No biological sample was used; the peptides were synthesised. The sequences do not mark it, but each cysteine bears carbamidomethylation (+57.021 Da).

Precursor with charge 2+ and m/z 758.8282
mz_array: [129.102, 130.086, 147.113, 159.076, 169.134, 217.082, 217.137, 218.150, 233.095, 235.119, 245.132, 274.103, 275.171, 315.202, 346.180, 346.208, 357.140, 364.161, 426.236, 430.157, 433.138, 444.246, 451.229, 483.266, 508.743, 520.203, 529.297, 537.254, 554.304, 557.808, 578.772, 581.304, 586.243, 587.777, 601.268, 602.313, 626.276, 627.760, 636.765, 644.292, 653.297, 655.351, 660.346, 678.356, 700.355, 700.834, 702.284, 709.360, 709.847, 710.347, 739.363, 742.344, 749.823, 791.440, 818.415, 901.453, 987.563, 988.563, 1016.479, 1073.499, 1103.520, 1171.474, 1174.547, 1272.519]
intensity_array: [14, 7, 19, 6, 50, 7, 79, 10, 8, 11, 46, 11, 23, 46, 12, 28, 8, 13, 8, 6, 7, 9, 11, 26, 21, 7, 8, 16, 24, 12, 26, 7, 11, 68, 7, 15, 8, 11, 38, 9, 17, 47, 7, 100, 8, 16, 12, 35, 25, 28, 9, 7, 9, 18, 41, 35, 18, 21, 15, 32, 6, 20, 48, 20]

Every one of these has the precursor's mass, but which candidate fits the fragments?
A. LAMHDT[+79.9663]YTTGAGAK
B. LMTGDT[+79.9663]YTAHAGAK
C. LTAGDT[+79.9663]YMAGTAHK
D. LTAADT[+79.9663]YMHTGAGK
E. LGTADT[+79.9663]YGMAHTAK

LMTGDT[+79.9663]YTAHAGAK, listed as B.

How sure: 99%
Fragment ions:
ion	m/z
y1-H2O	129.102
y1-NH3	130.086
y1	147.113
internal-TG	159.076
a2	217.137
y2	218.150
internal-MT	233.095
b2	245.132
internal-TGD	274.103
y3	275.171
b3	346.180
y4	346.208
y9-H3PO4++	451.229
y5	483.266
y10-H3PO4++	508.743
y6	554.304
y12-H3PO4++	587.777
b6-H3PO4	601.268
y12-H2O++	627.760
y12++	636.765
y13-H3PO4++	653.297
y7	655.351
y13++	702.284
precursor-H2O++	749.823
y8	818.415
y9-H3PO4	901.453
y10-H3PO4	1016.479
y12-H3PO4	1174.547
y12	1272.519